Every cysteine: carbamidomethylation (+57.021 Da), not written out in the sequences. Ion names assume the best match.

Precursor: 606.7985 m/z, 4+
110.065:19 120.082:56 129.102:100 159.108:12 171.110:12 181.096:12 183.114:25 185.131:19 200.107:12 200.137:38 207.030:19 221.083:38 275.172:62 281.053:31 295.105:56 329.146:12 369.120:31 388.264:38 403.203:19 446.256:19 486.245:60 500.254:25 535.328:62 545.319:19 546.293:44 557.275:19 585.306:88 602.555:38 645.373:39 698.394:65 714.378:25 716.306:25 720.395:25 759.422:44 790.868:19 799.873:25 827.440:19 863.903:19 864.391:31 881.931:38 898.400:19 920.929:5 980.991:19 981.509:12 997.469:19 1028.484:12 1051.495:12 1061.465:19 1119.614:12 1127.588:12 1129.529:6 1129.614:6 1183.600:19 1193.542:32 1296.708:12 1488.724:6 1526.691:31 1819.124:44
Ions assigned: 200.11 = y3++, 486.25 = y4, 585.31 = y5, 698.39 = y6, 827.44 = y7, 1183.60 = y11, 1296.71 = y12, 714.38 = y13++, 500.25 = y14+++, 1526.69 = b13, 863.90 = b15++, 790.87 = b14-NH3++
Top candidate: KEIEEHCAMLGLDAELVSHSR, secure
Molecular formula: C101H166N30O35S2
Precursor mass error: +3.1 ppm
Bond coverage: 10 of 20
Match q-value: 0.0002

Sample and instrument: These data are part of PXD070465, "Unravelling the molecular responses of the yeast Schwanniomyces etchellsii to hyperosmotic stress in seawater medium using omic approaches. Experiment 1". Sample details: organism: Schwanniomyces etchellsii; strain: CECT 11406; material: yeast cells. The proteins had been digested by trypsin. Instrument of acquisition: TripleTOF 6600+.